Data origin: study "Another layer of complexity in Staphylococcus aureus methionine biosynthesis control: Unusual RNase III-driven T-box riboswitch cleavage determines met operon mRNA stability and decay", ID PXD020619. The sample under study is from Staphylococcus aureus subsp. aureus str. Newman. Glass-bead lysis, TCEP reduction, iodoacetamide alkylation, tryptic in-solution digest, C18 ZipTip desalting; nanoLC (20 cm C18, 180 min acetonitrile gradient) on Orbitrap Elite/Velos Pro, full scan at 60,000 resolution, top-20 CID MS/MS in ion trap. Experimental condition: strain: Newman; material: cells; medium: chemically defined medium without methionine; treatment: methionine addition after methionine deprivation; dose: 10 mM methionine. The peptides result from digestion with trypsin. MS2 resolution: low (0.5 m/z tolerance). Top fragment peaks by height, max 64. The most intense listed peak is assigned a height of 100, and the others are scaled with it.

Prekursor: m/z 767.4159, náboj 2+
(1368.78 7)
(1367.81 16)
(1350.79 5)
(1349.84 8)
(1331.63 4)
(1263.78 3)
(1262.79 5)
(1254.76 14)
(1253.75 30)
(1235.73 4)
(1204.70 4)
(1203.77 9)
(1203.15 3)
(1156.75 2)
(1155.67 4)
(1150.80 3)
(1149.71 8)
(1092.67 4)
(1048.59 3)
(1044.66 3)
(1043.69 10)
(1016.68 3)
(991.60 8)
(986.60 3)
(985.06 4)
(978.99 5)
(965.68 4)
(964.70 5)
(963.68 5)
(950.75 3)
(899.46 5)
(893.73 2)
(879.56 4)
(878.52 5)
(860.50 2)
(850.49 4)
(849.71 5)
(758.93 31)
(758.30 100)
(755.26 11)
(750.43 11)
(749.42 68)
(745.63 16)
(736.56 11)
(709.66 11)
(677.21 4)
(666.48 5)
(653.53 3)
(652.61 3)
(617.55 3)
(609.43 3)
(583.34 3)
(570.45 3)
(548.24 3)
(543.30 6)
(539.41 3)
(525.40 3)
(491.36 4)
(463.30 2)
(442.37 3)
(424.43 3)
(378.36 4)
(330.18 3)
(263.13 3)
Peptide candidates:
1) R[Label:13C(6)15N(4)]NPIGSENITGISR[Label:13C(6)15N(4)] [0.99]
Molecular formula: C50[13C]12H108N14[15N]8O22
Calculated mass: 1532.8174 Da
Precursor mass error: -0.1 ppm
Matched intensity: 49%
Protein: Adenylosuccinate lyase (purB, Q99SX9)
Residues: 269-282
Taxon: Staphylococcus aureus
Peaks accounted for: 378.36 b3 | 424.43 y4-H2O | 442.37 y4 | 463.30 a4 | 491.36 b4 | 525.40 y5-H2O | 543.30 y5 | 617.55 b6-H2O | 736.56 a7 | 758.30 p-H2O(2+) | 860.50 b8-H2O | 878.52 b8 | 986.60 y9 | 991.60 b9 | 1043.69 y10 | 1044.66 y10 13C | 1092.67 b10 | 1149.71 b11 | 1150.80 b11 13C | 1235.73 y12-H2O | 1253.75 y12 | 1254.76 y12 13C | 1262.79 b12 | 1263.78 b12 13C | 1367.81 y13 | 1368.78 y13 13C